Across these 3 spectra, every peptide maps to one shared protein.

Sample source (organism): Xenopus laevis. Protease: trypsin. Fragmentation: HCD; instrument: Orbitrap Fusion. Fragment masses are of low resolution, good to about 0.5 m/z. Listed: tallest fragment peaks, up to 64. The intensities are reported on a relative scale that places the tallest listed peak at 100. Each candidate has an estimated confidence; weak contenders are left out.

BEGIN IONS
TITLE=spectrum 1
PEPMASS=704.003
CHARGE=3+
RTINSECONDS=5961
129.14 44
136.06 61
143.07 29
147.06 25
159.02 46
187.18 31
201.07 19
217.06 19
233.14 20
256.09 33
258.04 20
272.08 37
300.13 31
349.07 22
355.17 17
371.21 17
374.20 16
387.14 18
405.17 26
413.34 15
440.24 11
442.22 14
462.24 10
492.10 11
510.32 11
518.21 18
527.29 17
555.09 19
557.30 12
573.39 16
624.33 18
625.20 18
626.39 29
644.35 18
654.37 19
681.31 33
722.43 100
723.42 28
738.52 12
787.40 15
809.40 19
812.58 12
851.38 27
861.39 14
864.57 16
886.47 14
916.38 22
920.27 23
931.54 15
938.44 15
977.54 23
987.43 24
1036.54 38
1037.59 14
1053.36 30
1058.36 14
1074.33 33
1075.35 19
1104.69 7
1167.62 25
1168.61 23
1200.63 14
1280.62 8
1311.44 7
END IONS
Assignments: y6 722.43; imm(Y) 136.06; y9 1036.54; b10 1074.33; b3-H2O 256.09; b2 187.18; b7-H2O 626.39; y6 isotope 723.42; y7 851.38; y10 1167.62; y10 isotope 1168.61; y3 349.07; b10 isotope 1075.35; y5 625.20; b7 644.35; b4-H2O 355.17; b6 573.39; y9 isotope 1037.59; b11-H2O^2+ 557.30; y4 462.24; y11 1280.62
Top candidate: DASVAEAWLMGQEPYLSSR (high)

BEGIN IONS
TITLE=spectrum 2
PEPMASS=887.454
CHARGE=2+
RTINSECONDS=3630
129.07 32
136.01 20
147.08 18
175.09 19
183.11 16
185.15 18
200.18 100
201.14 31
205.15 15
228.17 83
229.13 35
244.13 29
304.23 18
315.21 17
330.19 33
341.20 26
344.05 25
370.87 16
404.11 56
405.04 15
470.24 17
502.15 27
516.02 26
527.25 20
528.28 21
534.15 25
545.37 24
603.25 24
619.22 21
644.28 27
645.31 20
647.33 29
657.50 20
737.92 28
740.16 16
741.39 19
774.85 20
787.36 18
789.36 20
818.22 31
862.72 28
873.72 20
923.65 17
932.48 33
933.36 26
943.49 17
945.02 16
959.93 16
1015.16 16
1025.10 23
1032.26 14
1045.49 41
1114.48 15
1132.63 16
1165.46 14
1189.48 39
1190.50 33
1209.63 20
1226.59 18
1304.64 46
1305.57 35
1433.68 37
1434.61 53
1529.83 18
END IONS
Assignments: a2 200.18; b2 228.17; y3 404.11; y12 1304.64; y9 1045.49; y11 1189.48; y13 1433.68; y12 isotope 1305.57; y11 isotope 1190.50; y8 932.48; y7 818.22; b3 341.20; y1 175.09; y14-NH3 1529.83; b4 470.24; y10 1132.63; y10-H2O 1114.48; y3 isotope 405.04
Top candidate: NILEDGSLNTEAITQR (high)

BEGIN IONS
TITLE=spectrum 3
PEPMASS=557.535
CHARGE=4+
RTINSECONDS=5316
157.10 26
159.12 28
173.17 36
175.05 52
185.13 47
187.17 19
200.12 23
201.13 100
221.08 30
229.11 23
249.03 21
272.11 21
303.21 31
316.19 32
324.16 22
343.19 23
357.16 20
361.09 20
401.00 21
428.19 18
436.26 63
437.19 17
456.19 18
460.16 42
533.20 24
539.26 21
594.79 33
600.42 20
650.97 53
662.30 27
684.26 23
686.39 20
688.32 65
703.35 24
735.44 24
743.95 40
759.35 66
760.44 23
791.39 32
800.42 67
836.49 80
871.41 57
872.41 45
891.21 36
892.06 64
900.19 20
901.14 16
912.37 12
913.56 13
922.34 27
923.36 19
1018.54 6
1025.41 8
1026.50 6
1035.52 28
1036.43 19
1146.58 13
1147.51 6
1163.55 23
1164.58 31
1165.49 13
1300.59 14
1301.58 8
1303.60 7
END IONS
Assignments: b2 201.13; y12^2+ 800.42; y10^2+ 650.97; y1 175.05; y11^2+ 743.95; a2 173.17; y6 791.39; b3 316.19; y2 303.21; imm(W) 159.12; y8 1035.52; y5 662.30; y7 922.34; y1-H2O 157.10; y4 or b9^2+ 533.20; y9 1163.55; b5-H2O 539.26; y14^2+ 900.19; y14^3+ or a6 600.42; y7 isotope 923.36; y8 isotope 1036.43; y10 1300.59; y9-NH3 1146.58; y10 isotope 1301.58; y9-NH3 isotope 1147.51
Top candidate: LSDLQALWHQLMEETEKR (high)

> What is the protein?
Spectrin beta chain (sptbn1.L, A0A8J1KM44).